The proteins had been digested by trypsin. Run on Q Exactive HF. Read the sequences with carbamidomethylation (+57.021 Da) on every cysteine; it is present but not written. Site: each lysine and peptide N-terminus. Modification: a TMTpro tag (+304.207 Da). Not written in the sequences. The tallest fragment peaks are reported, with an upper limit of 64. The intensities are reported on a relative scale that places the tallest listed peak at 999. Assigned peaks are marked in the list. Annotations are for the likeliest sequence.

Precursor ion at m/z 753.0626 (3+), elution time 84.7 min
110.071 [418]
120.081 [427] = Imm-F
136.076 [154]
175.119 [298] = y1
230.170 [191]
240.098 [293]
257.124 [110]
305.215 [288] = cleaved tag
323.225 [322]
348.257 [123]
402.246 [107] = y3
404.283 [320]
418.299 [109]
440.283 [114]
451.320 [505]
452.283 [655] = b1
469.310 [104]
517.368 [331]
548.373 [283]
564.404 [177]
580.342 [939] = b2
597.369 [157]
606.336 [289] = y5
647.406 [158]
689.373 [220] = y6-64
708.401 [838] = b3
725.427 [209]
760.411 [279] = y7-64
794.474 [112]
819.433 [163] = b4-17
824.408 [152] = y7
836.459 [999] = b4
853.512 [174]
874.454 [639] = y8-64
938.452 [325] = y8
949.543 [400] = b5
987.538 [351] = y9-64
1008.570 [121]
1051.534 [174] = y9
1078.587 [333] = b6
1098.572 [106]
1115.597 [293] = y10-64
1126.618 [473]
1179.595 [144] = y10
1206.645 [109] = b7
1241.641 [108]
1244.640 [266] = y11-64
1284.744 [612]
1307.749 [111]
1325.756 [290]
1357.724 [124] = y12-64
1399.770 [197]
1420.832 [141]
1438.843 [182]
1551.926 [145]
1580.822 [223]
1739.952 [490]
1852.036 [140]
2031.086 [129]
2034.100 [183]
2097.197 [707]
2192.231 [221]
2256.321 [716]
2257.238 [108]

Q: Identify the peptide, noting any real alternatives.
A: FQQQLEQLNAM[Oxidation]GFLNR
Confidence: firm